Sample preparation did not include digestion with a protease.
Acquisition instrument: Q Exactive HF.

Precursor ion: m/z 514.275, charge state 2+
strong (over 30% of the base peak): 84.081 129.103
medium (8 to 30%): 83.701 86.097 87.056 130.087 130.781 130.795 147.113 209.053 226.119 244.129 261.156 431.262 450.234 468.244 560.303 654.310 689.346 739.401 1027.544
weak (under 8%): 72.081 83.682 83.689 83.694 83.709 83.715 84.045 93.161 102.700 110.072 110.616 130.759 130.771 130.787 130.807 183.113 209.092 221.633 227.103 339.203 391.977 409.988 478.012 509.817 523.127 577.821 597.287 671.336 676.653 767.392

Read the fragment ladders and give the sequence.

In neutral form, the 2+ precursor at m/z 514.275 has a mass of 1026.535 Da.

y ladder as read from the C-terminus, with water plus a proton (19.018) as the base:
y1 147.113: +128.095 = K
y2 261.156: +114.043 = N
y4 431.262: +170.106 = a gap, perhaps A + V, or G + L/I
y5 560.303: +129.041 = E
y6 689.346: +129.043 = E
From: last y ion; to: whole peptide (MH+); difference: 338.20 = a gap that this step does not resolve

b ladder (N-terminus first), start = proton (1.007):
b? 339.203: +338.196 = a gap that this step does not resolve
b? 468.244: +129.041 = E
b? 597.287: +129.043 = E
b? 654.310: +57.023 = G
b? 767.392: +113.082 = L/I
Taking water and the last b ion from MH+ leaves 242.14 = a gap, perhaps E + L/I, or K + N

Together the steps give <338.196>EEGLNK, with each open stretch written as its mass. I and L are not distinguished.

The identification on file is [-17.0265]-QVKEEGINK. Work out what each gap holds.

- [-17.0265]-QVK: calculated 338.195, observed 338.196
Whole peptide: calculated 1026.535 Da, measured 1026.535.

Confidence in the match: almost certain
Ions assigned: 72.081 is immonium V, 84.045 is a1, 84.081 is immonium K-NH3, 86.097 is immonium L/I, 87.056 is immonium N, 129.103 is y1-H2O, 130.087 is y1-NH3, 147.113 is y1, 183.113 is a2, 244.129 is y2-NH3, 261.156 is y2, 339.203 is b3, 431.262 is y4, 450.234 is b4-H2O, 468.244 is b4, 560.303 is y5, 597.287 is b5, 654.310 is b6, 671.336 is y6-H2O, 689.346 is y6, 739.401 is a7, 767.392 is b7, 1027.544 is parent